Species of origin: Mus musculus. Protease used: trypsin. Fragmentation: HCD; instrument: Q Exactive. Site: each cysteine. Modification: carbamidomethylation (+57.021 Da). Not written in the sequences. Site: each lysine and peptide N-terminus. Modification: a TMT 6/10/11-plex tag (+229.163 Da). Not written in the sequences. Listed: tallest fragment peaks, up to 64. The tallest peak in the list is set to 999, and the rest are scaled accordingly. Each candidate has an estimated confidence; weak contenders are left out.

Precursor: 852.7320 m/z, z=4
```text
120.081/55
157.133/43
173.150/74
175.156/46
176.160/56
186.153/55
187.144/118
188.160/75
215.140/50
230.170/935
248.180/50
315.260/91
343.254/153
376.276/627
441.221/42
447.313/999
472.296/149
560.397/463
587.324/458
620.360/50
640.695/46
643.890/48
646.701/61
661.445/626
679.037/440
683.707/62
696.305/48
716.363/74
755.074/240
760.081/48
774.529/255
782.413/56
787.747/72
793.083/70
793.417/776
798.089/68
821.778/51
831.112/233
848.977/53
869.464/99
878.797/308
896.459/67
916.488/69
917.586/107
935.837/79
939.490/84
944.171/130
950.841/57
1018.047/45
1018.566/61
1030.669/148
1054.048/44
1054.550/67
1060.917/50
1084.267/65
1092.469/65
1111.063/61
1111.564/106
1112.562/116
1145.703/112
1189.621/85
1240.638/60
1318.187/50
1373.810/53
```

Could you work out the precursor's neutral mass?
M = (m/z − 1.00728) × 4 = 3406.899 Da.

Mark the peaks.
447.31 is y2, 230.17 is whole tag, 793.42 is b14+++, 376.28 is y1, 661.45 is y4, 560.40 is y3, 587.32 is b3, 679.04 is b11+++, 878.80 is b16+++, 774.53 is y5, 755.07 is b13+++, 831.11 is b15+++, 343.25 is b1, 472.30 is b2, 1030.67 is y7, 187.14 is internal LT-CO, 1145.70 is y8, 917.59 is y6, 315.26 is a1, 1189.62 is b14++, 716.36 is b4, 916.49 is b17+++, 1092.47 is b7, 1373.81 is y10, 215.14 is internal LT, 640.70 is b10+++, 1018.05 is b11++

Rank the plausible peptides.
LEDECSELKKDIDDLE[Methyl]LTLAK (90%)

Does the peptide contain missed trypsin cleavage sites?
Yes: after K9 and K10 (2 in all).

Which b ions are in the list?
b1, b2, b3, b4, b7, b10, b11, b13, b14, b15, b16 and b17.

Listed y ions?
y1, y2, y3, y4, y5, y6, y7, y8 and y10.

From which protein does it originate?
Myosin-2 (Myh2, G3UW82), residues 950 to 970; number of other genes with the same peptide: 5.